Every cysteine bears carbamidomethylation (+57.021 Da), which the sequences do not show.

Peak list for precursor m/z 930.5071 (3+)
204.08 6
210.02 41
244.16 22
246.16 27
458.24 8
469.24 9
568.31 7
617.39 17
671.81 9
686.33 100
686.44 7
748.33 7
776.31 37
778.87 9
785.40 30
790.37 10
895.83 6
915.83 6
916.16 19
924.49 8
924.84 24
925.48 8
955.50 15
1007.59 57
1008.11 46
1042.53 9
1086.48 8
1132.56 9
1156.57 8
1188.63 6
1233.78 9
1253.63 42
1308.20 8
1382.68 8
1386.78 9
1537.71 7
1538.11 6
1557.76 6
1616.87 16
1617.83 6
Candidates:
- CAWSRDPAAAQAGITPAAQLPVLLRR 60%
Observed mass: 2788.499 Da
Interpreted peaks:
y11: 1233.78
y11++: 617.39
y20++: 1007.59
b6: 776.31
b10: 1086.48
b13++: 671.81
b15++: 778.87
b25++: 1308.20
a2: 204.08
prec-H2O+++: 924.49
prec-NH3+++: 924.84

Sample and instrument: Origin (species): Pseudomonas aeruginosa PAO1. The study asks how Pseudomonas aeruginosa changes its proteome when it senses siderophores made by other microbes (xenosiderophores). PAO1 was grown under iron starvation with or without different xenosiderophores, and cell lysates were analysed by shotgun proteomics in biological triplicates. Sample details: strain: PAO1; material: cell lysate; medium: iron-starvation medium. The peptides come from proteins digested with trypsin. Source instrument: Q Exactive.